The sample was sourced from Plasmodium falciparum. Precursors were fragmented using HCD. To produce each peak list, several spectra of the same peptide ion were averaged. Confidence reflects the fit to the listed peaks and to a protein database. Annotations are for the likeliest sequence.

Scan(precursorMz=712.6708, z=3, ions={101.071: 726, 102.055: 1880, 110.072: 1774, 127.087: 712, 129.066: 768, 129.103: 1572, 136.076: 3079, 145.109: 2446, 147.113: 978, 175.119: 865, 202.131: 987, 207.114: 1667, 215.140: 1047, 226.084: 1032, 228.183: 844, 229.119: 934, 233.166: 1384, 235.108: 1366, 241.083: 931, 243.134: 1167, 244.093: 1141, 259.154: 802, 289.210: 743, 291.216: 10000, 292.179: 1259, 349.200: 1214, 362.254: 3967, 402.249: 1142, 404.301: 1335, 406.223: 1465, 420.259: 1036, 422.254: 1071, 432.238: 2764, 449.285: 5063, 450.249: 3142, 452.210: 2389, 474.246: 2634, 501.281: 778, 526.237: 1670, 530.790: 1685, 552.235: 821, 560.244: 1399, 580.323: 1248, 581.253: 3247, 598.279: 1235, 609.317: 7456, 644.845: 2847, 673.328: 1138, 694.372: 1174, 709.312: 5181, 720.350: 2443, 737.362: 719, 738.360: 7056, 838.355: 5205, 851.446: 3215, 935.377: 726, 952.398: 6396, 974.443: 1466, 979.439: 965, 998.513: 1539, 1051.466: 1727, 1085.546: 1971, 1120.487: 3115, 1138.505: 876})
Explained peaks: 101.071 (immonium Q); 102.055 (immonium E); 145.109 (intact tag); 207.114 (int SF-CO); 215.140 (int IE-CO); 226.084 (int EN-H2O); 235.108 (int SF); 243.134 (int IE); 244.093 (int EN); 291.216 (y1); 292.179 (b1); 362.254 (y2); 449.285 (y3); 452.210 (b2); 581.253 (b3); 609.317 (y4); 709.312 (b4); 720.350 (y5-H2O); 738.360 (y5); 838.355 (b5); 851.446 (y6); 935.377 (b6-NH3); 952.398 (b6); 998.513 (y7); 1051.466 (b7); 1085.546 (y8); 1120.487 (b8-H2O); 1138.505 (b8)
Candidate: [iTRAQ4plex]-FC[Carbamidomethyl]EQENVSFIEC[Carbamidomethyl]SAK[iTRAQ4plex] [99%]
Chemical formula: C86[13C]6H142N22[15N]2O30S2 | Calculated mass: 2134.9907 Da | Matched intensity: 63% | Protein match: Ras-related protein Rab-5B (RAB5b, Q76NM7) | Position in protein: 164-178